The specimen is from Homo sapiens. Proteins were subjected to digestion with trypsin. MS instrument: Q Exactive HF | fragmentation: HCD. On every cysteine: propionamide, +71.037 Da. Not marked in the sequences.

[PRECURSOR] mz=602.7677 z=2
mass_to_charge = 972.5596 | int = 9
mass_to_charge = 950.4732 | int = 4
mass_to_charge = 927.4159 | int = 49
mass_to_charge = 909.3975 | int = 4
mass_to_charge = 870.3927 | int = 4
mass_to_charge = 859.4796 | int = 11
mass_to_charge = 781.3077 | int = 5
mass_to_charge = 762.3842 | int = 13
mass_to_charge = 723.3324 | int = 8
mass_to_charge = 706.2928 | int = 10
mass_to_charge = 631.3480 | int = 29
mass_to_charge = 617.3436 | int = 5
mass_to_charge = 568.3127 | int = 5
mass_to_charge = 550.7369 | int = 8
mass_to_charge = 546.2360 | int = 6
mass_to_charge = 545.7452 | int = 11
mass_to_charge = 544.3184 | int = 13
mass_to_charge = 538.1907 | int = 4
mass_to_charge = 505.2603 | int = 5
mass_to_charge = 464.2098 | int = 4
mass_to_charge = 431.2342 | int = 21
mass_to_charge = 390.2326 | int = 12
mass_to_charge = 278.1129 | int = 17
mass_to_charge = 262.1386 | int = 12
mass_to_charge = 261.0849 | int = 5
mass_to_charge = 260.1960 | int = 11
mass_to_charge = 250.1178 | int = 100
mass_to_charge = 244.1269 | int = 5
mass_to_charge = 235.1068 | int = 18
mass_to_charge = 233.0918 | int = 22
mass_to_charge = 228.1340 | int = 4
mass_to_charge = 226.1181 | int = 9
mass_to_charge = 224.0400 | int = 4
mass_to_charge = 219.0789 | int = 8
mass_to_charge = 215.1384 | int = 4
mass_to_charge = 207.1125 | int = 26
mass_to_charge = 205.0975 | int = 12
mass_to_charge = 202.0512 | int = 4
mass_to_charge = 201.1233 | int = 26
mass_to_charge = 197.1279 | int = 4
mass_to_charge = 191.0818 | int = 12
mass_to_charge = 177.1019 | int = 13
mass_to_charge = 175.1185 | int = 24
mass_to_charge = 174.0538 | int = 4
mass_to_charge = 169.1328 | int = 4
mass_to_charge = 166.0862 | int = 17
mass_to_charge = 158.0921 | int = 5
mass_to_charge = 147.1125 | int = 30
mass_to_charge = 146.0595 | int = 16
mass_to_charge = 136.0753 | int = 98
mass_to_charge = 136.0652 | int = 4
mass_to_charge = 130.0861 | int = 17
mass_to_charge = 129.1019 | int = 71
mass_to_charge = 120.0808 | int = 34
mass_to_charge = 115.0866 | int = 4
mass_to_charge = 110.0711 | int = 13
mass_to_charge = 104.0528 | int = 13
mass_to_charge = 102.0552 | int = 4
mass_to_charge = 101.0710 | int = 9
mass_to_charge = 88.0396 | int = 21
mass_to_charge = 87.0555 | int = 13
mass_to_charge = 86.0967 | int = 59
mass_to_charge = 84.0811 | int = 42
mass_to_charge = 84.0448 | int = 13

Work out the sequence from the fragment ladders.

Precursor record: m/z 602.7677 | charge 2+ | neutral mass 1203.521 Da.

Reading the y ions from the C-terminus, with water plus a proton (19.018) as the start:
y1 147.1125: +128.0947 = K
y2 262.1386: +115.0261 = D
y3 390.2326: +128.0940 = K
y4 505.2603: +115.0277 = D
y ion 723.3324: +218.0721 = perhaps A + M(+15.99), or M + S (order unknown)
y ion 870.3927: +147.0603 = F
y ion 927.4159: +57.0232 = G
From the final y ion to the whole peptide (MH+): 277.11 = perhaps N + Y (order unknown)

So far the sequence reads [gap 277.11]GF[gap 218.0721]DKDK, with masses in place of the unread parts.

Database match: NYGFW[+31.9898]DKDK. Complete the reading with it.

Gap 277.11 -> NY (277.106)
Gap 218.0721 -> W[+31.9898] (218.069)
Its calculated mass is 1203.520 Da, and the precursor gives 1203.521.

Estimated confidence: very likely, 90%
Fragment assignments:
a2	250.1178
imm Y	136.0753
y1-H2O	129.1019
y7	927.4159
imm K-NH3	84.0811
imm F	120.0808
y1	147.1125
imm D	88.0396
y1-NH3	130.0861
b2	278.1129
a1	87.0555
internal GF-CO	177.1019
y2	262.1386
internal GF	205.0975
y3	390.2326
y8++	545.7452
y5-NH3	706.2928
y5	723.3324
y4	505.2603
y2-H2O	244.1269
b2-NH3	261.0849
y7-H2O	909.3975
internal GFW[+31.9898]D	538.1907
y6	870.3927
y7++	464.2098